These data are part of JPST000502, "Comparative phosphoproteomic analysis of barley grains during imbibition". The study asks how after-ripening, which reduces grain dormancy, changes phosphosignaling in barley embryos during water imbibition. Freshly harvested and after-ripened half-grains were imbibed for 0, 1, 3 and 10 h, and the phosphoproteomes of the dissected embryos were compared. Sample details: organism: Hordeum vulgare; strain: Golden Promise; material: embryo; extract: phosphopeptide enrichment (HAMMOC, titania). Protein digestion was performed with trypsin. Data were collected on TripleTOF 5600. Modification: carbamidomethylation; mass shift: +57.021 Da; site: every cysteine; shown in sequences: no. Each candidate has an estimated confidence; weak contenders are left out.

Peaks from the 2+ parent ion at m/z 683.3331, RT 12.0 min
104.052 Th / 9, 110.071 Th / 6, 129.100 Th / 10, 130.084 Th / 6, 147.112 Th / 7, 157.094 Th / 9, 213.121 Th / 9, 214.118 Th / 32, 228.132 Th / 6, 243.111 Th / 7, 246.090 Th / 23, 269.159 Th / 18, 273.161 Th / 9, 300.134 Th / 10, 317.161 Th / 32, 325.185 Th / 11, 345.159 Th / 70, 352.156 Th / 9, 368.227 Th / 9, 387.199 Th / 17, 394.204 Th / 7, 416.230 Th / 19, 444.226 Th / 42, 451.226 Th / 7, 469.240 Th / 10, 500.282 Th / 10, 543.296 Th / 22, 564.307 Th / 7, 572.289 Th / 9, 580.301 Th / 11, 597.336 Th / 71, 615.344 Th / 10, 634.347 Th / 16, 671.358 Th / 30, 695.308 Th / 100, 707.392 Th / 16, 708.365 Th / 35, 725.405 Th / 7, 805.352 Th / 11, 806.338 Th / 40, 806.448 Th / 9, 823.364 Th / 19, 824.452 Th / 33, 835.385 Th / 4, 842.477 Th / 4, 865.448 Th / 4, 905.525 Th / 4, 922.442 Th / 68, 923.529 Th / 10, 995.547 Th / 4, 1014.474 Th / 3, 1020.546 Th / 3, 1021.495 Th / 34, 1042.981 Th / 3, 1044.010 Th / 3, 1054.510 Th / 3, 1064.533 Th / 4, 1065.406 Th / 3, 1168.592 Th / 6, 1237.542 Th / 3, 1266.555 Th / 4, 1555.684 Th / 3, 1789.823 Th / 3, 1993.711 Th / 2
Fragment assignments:
695.308  y6
597.336  y6-H3PO4
345.159  b4
922.442  y8
444.226  b5
806.338  y7-NH3
1021.495  y9
824.452  y8-H3PO4
214.118  b3
317.161  a4
671.358  b7
246.090  internal-GGM
543.296  b6
823.364  y7
416.230  a5
387.199  y4-H3PO4
634.347  prec-H3PO4 2+
325.185  internal-VQP
805.352  y7-H2O
129.100  a2
500.282  y5-H3PO4
923.529  y9-H3PO4
104.052  imm M
725.405  y7-H3PO4
147.112  y1
1168.592  y12-H3PO4
130.084  y1-NH3
228.132  internal-VQ
995.547  b10
Proposed peptides:
1. VGGMVVQPLNS[Phospho]GK	0.99
PTMs: phosphorylation on S11 | Calculated monoisotopic mass: 1364.6523 Da | Precursor error: -0.5 ppm | Share of listed intensity explained: 74% | Backbone bonds with an ion: 7 of 12 | Precursor neutral mass: 1364.652 Da